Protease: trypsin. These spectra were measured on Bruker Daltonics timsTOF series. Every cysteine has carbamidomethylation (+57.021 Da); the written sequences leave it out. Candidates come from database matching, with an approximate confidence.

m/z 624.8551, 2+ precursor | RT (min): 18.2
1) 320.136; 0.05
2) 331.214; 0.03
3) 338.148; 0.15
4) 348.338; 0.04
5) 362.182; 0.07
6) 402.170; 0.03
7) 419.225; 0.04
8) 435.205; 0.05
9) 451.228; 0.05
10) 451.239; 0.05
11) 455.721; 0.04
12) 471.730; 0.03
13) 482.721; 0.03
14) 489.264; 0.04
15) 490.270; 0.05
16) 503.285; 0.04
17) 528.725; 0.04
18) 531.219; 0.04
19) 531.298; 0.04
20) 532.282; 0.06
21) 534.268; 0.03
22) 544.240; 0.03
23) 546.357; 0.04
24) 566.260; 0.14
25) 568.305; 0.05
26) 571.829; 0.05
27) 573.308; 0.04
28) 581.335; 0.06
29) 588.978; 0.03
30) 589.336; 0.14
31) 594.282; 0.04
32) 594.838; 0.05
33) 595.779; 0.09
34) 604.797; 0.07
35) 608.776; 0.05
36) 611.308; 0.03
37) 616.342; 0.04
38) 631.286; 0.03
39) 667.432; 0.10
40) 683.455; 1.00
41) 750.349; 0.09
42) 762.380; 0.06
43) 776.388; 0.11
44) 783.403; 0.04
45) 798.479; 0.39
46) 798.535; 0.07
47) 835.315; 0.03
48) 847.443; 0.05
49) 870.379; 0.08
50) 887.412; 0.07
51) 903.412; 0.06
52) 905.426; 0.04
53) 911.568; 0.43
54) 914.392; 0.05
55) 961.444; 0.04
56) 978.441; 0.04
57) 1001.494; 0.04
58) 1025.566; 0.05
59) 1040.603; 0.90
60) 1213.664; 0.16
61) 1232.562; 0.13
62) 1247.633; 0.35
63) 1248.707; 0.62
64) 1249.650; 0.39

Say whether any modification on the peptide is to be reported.
The answer is no.

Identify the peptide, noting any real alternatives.
AHELDPIVAKR, probability 99%

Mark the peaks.
683.455: y6
798.479: y7 +D
911.568: y8 +L
1040.603: y9 +E
589.336: y10^2+ +H
338.148: b3 +AHE
451.228: b4 +L
566.260: b5 +D
776.388: b7 +PI
320.136: b3-H2O
616.342: precursor-NH3^2+
1248.707: precursor

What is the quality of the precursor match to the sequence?
The mass error is -2.4 ppm, as the calculated m/z is 624.8566.

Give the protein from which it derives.
Galactokinase (galK, P0A6T4, Escherichia coli), residues 254 to 264.

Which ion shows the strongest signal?
m/z 683.455 corresponds to y6, i.e. the last 6 residues (PIVAKR), charge 1+.

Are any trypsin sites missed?
1 (after K10).